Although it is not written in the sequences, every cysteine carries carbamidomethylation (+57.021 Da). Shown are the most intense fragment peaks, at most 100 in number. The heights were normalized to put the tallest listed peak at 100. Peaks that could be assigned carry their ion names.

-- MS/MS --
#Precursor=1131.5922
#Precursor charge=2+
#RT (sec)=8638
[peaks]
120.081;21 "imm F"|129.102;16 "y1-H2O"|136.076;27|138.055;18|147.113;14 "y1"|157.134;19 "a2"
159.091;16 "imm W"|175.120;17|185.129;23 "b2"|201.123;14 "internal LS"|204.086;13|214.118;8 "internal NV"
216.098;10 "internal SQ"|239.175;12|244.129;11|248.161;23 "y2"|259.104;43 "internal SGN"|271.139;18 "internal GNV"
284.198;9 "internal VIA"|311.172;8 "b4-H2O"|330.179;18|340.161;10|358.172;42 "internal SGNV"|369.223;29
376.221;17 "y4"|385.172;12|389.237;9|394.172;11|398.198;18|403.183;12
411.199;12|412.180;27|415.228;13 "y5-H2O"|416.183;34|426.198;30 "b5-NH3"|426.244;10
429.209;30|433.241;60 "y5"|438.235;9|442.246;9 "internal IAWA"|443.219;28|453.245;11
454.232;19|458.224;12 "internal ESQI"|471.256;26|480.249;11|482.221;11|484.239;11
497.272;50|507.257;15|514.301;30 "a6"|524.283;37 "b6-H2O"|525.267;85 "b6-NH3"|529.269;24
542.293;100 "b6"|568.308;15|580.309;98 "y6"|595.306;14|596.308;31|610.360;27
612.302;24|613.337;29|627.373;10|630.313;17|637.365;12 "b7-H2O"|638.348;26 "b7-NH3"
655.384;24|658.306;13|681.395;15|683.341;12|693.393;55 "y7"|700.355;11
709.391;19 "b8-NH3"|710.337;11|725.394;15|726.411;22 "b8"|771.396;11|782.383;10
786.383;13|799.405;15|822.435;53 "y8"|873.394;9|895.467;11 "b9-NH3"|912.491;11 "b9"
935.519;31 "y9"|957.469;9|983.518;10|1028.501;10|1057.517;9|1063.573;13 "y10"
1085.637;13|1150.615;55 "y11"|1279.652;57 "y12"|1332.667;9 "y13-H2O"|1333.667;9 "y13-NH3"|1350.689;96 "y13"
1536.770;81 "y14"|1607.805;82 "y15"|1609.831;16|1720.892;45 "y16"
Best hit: ALSGNVIAWAESQIEIFGGATK
Certainty: 99%
Alternatives: none found
Mods: none
Elemental formula: C102H160N26O32
Mass error: +0.3 ppm
Source protein: Neuronal pentraxin-1 (Nptx1, Q62443)
Location: 401-422
Taxon: Mus musculus
Precursor neutral mass: 2261.170 Da

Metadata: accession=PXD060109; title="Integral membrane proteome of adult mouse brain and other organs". The sample originates from Mus musculus. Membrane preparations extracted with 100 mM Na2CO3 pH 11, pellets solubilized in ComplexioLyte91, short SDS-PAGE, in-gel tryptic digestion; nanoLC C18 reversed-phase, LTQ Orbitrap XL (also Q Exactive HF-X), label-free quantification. The proteins had been digested by trypsin.